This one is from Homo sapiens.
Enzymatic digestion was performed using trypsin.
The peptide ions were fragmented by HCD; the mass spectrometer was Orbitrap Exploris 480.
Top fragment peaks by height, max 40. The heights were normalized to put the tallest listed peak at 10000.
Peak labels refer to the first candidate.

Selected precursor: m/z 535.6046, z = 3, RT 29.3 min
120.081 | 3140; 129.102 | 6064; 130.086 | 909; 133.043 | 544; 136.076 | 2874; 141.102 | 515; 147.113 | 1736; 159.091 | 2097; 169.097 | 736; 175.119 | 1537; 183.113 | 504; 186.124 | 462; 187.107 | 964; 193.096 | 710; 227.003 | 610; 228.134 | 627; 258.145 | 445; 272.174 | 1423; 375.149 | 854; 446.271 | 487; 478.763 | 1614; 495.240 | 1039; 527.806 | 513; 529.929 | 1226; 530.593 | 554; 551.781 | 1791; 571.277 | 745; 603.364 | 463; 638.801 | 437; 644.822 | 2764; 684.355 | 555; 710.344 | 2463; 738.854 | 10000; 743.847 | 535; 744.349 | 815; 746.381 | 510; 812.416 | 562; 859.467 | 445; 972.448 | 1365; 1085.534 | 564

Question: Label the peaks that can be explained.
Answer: 133.043 [C(cam) immonium], 159.091 [W immonium], 169.097 [b2-NH3], 175.119 [y1], 186.124 [b2], 272.174 [y2], 375.149 [int(GMW)], 495.240 [y7^2], 529.929 [p-NH3^3], 551.781 [y8^2], 571.277 [y4-NH3], 644.822 [y9^2], 684.355 [y5-NH3], 710.344 [y10^2], 738.854 [y11^2], 812.416 [y6-NH3], 972.448 [y7-NH3], 1085.534 [y8-NH3]

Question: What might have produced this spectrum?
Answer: KGMWIC[+57.0215]QIC[+57.0215]RPR - firm